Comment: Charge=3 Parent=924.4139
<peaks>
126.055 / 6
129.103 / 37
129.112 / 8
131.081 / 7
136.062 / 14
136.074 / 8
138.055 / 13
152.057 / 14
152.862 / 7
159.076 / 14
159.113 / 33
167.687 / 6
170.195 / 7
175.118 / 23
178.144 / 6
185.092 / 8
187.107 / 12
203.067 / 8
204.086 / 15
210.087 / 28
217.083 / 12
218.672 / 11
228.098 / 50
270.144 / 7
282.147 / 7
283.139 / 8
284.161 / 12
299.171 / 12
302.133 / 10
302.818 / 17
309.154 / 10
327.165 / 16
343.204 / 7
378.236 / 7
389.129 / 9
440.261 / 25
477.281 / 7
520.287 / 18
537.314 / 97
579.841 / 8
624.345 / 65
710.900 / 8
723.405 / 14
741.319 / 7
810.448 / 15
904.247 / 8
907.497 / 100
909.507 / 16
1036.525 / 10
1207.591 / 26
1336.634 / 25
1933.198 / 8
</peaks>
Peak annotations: 175.118 (y1), 343.204 (y3), 440.261 (y4), 537.314 (y5), 624.345 (y6), 723.405 (y7), 810.448 (y8), 907.497 (y9), 1036.525 (y10), 1207.591 (y12), 1336.634 (y13), 159.076 (b2), 520.287 (y5-NH3), 228.098 (b3-H2O), 327.165 (b4-H2O), 131.081 (a2), 159.113 (int SV-CO), 185.092 (int PS), 187.107 (int SV), 203.067 (int DS), 217.083 (int SE), 282.147 (int SPP), 284.161 (int PSV), 302.133 (int SVD), 389.129 (int DSEG), 129.112 (R immonium)
Leading candidate: GTSVDDSEGADDSAKEGNEPSVSPPPAR
Conf.: 90%
Mods: none | Elemental formula: C111H175N33O50 | Monoisotopic mass: 2770.2166 Da | Intensity explained: 68% | Bonds covered: 12 of 27 | Order taken from the database: G1-T2, S3-K15, G17-N18, P26-A27

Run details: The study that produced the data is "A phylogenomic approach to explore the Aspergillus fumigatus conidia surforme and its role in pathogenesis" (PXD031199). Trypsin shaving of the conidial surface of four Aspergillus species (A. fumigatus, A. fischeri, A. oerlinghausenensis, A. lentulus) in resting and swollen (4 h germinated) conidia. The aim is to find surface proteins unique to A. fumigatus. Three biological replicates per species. Recorded for this sample: material: conidial surface peptides (trypsin shaving); medium: potato dextrose agar. Protease used: trypsin. MS instrument: Q Exactive HF.